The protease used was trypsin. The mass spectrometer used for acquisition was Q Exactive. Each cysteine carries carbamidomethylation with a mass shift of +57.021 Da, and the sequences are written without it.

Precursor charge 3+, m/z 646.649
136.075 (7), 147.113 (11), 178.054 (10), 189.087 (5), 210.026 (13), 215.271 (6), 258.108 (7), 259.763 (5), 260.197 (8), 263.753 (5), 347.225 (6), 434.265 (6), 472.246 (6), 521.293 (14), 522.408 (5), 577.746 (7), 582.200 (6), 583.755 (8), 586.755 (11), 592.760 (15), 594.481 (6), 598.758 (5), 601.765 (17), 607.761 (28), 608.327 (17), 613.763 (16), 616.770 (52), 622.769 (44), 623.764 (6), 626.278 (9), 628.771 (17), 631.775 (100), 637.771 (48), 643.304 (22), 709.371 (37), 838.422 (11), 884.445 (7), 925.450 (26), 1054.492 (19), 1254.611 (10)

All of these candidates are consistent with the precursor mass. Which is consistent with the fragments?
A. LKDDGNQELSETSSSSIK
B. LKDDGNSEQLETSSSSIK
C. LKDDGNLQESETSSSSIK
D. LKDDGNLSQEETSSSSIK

Answer: C (LKDDGNLQESETSSSSIK).

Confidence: 99%
Peaks accounted for: y1 (147.11) | y2 (260.20) | y3 (347.23) | y4 (434.27) | b4 (472.25) | y5 (521.29) | y6 (608.33) | b6-NH3 (626.28) | b6 (643.30) | y7 (709.37) | y8 (838.42) | b8 (884.45) | y9 (925.45) | y10 (1054.49)